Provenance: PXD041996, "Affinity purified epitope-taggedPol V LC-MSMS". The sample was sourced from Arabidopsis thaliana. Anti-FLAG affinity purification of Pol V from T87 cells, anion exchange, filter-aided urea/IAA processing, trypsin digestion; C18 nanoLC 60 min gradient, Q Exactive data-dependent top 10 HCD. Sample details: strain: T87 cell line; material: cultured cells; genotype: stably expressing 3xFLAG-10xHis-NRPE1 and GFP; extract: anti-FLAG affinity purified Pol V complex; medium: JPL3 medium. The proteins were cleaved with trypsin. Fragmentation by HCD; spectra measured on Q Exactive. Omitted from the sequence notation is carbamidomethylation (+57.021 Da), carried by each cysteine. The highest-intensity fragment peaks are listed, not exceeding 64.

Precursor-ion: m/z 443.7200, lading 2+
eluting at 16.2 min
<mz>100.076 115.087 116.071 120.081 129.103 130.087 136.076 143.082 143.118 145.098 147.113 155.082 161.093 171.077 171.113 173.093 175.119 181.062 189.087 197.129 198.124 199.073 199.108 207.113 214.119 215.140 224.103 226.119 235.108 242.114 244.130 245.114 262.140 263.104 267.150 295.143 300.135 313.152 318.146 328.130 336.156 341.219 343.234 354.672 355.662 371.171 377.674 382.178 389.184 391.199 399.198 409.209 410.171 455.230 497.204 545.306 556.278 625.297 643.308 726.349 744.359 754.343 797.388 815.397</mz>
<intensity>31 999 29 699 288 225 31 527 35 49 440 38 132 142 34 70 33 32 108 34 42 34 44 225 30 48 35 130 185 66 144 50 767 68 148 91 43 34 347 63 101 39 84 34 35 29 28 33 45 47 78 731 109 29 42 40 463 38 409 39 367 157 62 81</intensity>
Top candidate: AATSFFDK
Posterior probability: 0.99
PTMs: none | Molecular formula: C41H59N9O13 | Precursor error: +2.5 ppm | Backbone bonds with an ion: 7 of 7 | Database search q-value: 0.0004 | Precursor neutral mass: 885.425 Da | Residues the ladder does not order: none
Interpreted peaks: a2 at 115.087; Imm-F at 120.081; y1-H2O at 129.103; y1-NH3 at 130.087; b2 at 143.082; internal-AT-CO at 145.098; y1 at 147.113; internal-AT-H2O at 155.082; internal-TS-CO at 161.093; internal-TS-H2O at 171.077; internal-AT at 173.093; internal-TS at 189.087; internal-SF-CO at 207.113; b3-H2O at 226.119; internal-SF at 235.108; b3 at 244.130; y2-NH3 at 245.114; y2 at 262.140; internal-FD at 263.104; internal-FF-CO at 267.150; internal-FF at 295.143; b4-H2O at 313.152; internal-TSF-H2O at 318.146; internal-TSF at 336.156; internal-SFF at 382.178; y3-H2O at 391.199; y7-H2O 2+ at 399.198; y3 at 409.209; internal-FFD at 410.171; internal-SFFD at 497.204; y4 at 556.278; b6 at 625.297; y5 at 643.308; y6-H2O at 726.349; y6 at 744.359; y7-H2O at 797.388; y7 at 815.397